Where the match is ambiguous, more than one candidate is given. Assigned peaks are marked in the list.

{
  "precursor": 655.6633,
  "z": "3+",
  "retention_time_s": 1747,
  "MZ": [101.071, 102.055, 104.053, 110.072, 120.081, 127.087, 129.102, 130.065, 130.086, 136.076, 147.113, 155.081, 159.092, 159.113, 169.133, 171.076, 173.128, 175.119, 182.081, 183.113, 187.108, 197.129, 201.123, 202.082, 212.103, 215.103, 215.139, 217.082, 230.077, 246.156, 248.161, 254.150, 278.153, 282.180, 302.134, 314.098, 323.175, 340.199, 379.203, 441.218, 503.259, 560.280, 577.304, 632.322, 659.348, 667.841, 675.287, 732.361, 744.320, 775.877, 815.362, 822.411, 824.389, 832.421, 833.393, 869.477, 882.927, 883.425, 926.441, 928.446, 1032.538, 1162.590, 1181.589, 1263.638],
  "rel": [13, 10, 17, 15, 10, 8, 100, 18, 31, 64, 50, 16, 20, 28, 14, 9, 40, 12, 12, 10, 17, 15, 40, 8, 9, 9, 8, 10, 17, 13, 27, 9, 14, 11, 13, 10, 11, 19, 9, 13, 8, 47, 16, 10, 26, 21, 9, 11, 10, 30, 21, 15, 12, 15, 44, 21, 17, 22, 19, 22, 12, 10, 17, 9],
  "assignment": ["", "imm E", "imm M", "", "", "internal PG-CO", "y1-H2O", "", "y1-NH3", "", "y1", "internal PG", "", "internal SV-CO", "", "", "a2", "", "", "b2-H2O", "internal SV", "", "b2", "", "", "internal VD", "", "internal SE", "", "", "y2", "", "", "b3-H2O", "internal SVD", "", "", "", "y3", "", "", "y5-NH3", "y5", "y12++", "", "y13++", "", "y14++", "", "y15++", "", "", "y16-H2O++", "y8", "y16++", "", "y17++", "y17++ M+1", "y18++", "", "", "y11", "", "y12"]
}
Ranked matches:
#1 LSVDSEATSSRPGTPTMTK 0.99
Mods: none; Molecular formula: C80H137N23O32S; Theoretical neutral mass: 1963.9521 Da; Bonds covered: 13 of 18; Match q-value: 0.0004; Neutral mass: 1963.968 Da; Residues the ladder does not order: S9-R11, P12-T14, P15-T16

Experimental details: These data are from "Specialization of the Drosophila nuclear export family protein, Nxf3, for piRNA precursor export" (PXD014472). organism=Drosophila melanogaster. The protease used was trypsin. Acquisition details: instrument Q Exactive HF, fragmentation HCD.